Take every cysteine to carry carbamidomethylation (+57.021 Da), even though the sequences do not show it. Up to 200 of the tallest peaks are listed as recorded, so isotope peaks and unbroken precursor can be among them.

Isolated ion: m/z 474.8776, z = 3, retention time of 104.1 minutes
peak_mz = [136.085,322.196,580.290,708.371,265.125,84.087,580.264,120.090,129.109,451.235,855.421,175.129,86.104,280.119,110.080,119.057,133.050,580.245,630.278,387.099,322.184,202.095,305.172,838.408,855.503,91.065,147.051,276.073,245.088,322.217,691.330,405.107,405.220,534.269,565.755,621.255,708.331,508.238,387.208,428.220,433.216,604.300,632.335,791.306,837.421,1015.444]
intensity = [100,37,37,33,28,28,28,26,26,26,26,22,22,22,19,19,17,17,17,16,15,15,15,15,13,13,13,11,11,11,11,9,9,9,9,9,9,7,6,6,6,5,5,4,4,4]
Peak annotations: y2 at 322.184, int EDC-H2O at 387.099, int EDC at 405.107, y6++ at 428.220, y3-H2O at 433.216, y3 at 451.235, y7++ at 508.238, y8++ at 565.755, y4 at 580.264, y9-H2O++ at 621.255, y9++ at 630.278, y5-NH3 at 691.330, y5 at 708.371, y6-H2O at 837.421, y6-NH3 at 838.408, y6 at 855.421
Sequences that fit:
1. YEDCFKEEFR (confidence 99%)
Theoretical neutral mass: 1421.5922 Da; Precursor error: +13.2 ppm; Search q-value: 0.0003; Precursor neutral mass: 1421.611 Da; Stretches of unproven order: F9-R10

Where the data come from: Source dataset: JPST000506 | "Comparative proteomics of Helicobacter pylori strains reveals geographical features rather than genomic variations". The sample: organism: Helicobacter pylori. Digestion enzyme: trypsin.